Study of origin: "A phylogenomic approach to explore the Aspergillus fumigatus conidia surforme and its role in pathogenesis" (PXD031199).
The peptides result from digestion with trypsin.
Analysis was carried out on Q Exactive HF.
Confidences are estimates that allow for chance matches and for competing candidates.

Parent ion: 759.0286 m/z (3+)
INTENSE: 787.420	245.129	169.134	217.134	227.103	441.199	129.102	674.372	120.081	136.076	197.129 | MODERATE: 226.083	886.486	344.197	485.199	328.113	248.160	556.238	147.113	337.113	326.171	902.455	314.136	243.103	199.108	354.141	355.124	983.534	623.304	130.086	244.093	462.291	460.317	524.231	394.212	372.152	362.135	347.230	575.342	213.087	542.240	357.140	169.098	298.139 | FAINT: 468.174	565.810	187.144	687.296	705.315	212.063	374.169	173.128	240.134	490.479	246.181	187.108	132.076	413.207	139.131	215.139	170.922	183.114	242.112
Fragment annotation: 147.113: y1 +K, 248.160: y2 +T, 462.291: y4 +TL, 674.372: y6 +PD, 902.455: y8 +NN, 357.140: b3 +[+42.0106]-AEN, 485.199: b4 +Q, 556.238: b5 +A, 129.102: y1-H2O, 130.086: y1-NH3, 468.174: b4-NH3, 136.076: imm(Y)
Likeliest peptide: [+42.0106]-AENQAPEVDYTLNNPDTLTK [highly likely]
Mods: acetylation on the N-terminus | Precursor mass error: -0.5 ppm | Observed mass: 2274.064 Da